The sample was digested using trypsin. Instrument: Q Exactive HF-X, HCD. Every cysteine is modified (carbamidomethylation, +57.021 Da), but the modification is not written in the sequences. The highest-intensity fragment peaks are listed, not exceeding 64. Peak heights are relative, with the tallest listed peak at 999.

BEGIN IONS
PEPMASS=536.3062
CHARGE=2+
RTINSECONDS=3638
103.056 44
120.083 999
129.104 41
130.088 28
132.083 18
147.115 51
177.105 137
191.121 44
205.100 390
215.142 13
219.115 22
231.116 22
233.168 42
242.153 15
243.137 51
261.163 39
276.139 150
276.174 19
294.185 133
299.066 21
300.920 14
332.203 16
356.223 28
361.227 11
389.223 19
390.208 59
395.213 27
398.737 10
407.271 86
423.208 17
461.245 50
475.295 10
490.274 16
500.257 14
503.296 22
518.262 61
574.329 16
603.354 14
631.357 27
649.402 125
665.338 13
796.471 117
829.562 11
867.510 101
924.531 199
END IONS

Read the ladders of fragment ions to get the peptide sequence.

For precursor m/z 536.3062 and charge 2+: neutral mass 1070.598 Da.

Series: y; read from: C-terminus; start: water plus a proton (19.018):
y1 147.115: +128.097 = K
y2 294.185: +147.070 = F
y3 407.271: +113.086 = L/I
y5 649.402: +242.131 = possibly E + L/I, or K + N (order not shown)
y6 796.471: +147.069 = F
y7 867.510: +71.039 = A
y8 924.531: +57.021 = G
Remaining mass between the last y ion and MH+: 147.07 = F

Starting from a proton (1.007), the b series reads from the N-terminus:
b2 205.100: +204.093 = possibly F + G (order not shown)
b3 276.139: +71.039 = A
b4 423.208: +147.069 = F
b6 665.338: +242.130 = possibly E + L/I, or K + N (order not shown)
Spacing between the final b ion and MH+ minus water: 388.26 = a gap, not read here

Partial sequence: FGAF{242.130}LFK. Each L may be isoleucine.

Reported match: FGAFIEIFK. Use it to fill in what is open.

- IE: calculated 242.127, observed 242.130
The whole peptide comes to 1070.580 Da, against 1070.598 measured.

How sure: 0.99
Annotated peaks: immonium F at 120.08 | y1-H2O at 129.10 | y1-NH3 at 130.09 | y1 at 147.12 | a2 at 177.11 | internal AF-CO at 191.12 | b2 at 205.10 | internal IE-CO at 215.14 | internal AF at 219.12 | internal FI-CO at 233.17 | internal IE at 243.14 | internal FI at 261.16 | b3 at 276.14 | y2-H2O at 276.17 | y2 at 294.19 | internal AFI at 332.20 | internal IEI at 356.22 | internal GAFI at 389.22 | internal FIE at 390.21 | a4 at 395.21 | y6++ at 398.74 | y3 at 407.27 | b4 at 423.21 | internal AFIE at 461.25 | internal FIEI at 503.30 | y5 at 649.40 | b6 at 665.34 | y6 at 796.47 | y7 at 867.51 | y8 at 924.53